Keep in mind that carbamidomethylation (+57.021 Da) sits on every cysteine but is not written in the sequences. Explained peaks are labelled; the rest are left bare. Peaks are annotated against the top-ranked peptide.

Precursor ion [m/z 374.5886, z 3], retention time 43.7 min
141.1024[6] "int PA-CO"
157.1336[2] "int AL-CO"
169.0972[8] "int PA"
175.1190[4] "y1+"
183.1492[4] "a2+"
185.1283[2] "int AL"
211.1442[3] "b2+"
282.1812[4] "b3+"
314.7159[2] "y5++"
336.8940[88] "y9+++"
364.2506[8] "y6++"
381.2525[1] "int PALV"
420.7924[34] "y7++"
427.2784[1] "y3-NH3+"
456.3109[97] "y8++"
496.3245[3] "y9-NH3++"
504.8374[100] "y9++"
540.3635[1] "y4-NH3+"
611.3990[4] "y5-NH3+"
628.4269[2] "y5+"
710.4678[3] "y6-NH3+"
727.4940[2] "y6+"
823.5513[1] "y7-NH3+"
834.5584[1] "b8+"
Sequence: LPALVALRLR
Assignment confidence: firm
Modifications: none | Elemental formula: C52H96N16O11 | Share of listed intensity explained: 100% | Cleavages seen: 7 of 9 | Neutral mass: 1120.744 Da | Residues the ladder does not order: A6-R8

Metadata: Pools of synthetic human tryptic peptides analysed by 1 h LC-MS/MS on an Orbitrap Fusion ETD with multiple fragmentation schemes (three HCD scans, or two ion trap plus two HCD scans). Sample conditions: run type: standard. The experiment used HCD for fragmentation. These are synthetic peptides, not a digest.